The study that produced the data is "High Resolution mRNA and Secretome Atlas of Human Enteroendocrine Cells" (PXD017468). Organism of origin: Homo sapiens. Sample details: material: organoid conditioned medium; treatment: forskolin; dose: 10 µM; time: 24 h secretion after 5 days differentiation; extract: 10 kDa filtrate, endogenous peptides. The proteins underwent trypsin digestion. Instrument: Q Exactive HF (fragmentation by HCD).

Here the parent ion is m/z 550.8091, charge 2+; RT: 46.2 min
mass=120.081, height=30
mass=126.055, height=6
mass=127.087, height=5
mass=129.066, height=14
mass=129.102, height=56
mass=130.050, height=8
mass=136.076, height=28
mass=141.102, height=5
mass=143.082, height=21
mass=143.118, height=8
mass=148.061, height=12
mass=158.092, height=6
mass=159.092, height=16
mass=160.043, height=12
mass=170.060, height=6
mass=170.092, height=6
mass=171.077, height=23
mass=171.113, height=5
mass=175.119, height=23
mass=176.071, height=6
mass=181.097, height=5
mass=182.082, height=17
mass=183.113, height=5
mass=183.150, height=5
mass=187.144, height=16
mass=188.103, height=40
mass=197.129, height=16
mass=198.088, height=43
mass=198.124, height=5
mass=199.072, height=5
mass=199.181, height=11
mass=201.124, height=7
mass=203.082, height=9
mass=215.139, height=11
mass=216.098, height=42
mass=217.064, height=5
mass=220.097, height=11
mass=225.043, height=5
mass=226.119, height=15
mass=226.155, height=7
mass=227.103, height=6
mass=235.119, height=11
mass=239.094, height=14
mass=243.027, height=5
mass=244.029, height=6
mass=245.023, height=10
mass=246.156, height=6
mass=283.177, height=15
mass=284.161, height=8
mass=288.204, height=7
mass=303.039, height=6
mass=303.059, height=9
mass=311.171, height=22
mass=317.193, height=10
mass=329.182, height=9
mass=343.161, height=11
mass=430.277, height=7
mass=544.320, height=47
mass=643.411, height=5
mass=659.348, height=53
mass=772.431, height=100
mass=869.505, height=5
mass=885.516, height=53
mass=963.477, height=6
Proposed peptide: NTILDNLAAR (99%)
Calculated monoisotopic mass: 1099.5986 Da; Precursor mass error: +4.6 ppm; Protein: Pro-glucagon (GCG, P01275); Specificity: one end was not made by the enzyme; Order taken from the database: N1-T2
Peak identities:
AA internal	143.082
y1-NH3	158.092
y1	175.119
TI-CO internal	187.144
a2	188.103
TI-H2O internal	197.129
b2-H2O	198.088
b2-NH3	199.072
TI internal	215.139
b2	216.098
y2	246.156
b3-H2O	311.171
y3	317.193
b3	329.182
LDN internal	343.161
y4	430.277
y5	544.320
y6	659.348
y7	772.431
y8	885.516